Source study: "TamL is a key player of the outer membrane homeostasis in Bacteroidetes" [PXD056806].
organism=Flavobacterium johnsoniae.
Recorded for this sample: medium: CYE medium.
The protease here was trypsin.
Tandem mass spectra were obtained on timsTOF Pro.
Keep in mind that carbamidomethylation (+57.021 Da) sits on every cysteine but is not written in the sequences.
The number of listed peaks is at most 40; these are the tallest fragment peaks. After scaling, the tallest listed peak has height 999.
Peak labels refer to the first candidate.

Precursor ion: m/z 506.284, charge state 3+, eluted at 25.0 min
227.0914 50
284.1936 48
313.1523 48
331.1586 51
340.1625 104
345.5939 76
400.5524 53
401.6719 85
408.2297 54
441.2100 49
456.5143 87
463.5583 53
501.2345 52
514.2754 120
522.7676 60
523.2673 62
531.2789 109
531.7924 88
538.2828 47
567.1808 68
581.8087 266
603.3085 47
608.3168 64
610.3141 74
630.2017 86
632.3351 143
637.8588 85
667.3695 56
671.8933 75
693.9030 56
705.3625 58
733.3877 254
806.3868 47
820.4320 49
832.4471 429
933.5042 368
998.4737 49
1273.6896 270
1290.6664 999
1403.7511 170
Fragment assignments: 284.1936 is b3, 313.1523 is int(TQT-18), 331.1586 is int(TQT), 522.7676 is y9-17^2, 523.2673 is y9-17^2+i, 531.2789 is y9^2, 581.8087 is y10^2, 608.3168 is y11-18^2, 632.3351 is y5, 667.3695 is b7-18, 733.3877 is y6, 832.4471 is y7, 933.5042 is y8, 1290.6664 is y12, 1403.7511 is y13
Peptide: LLGATQTVTAREEK
Assignment confidence: very high, 99%
Formula: C64H113N19O23
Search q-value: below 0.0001
From protein: Elongation factor 4 (lepA, A5FLU8)
Residues: 24-37
Observed mass: 1515.830 Da